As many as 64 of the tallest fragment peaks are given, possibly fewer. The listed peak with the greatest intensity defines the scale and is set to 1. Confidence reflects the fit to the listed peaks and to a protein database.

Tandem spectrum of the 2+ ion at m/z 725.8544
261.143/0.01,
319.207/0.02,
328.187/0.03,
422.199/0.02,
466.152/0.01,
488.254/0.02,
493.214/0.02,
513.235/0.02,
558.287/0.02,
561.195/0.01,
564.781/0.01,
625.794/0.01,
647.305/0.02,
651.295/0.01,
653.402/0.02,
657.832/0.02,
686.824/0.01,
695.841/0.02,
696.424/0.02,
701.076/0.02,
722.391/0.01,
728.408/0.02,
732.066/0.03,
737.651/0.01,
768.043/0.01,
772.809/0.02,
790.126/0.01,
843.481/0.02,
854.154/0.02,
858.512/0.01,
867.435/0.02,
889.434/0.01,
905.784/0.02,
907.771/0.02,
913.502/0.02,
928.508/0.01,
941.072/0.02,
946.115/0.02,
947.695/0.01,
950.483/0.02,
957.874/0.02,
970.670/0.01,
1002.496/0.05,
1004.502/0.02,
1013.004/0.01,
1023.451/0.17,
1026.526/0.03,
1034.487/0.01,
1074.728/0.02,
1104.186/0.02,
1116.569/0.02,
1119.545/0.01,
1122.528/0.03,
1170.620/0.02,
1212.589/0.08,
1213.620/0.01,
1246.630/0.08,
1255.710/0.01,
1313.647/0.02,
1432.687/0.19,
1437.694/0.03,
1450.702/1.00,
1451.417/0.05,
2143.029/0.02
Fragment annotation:
ion	m/z
y8	1026.526
y9	1212.589
y10	1313.647
b8	1002.496
b9++	558.287
b10	1246.630
precursor	1450.702
First choice: HTWNGIRHLMW, fairly high, 90%
PTMs: none | Molecular formula: C67H95N21O14S | Intensity explained: 49% | Bonds covered: 6 of 10 | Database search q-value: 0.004 | Neutral mass: 1449.694 Da | Residues the ladder does not order: N4-H8

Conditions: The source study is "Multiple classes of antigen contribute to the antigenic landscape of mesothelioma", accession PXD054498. Taxon: Homo sapiens. Sample details: material: pleural effusion cells; clinical group: epithelioid malignant pleural mesothelioma; extract: HLA class I peptides (W6/32 immunoprecipitation). The peptides were analyzed without enzymatic digestion. MS/MS acquired on Bruker Daltonics timsTOF series.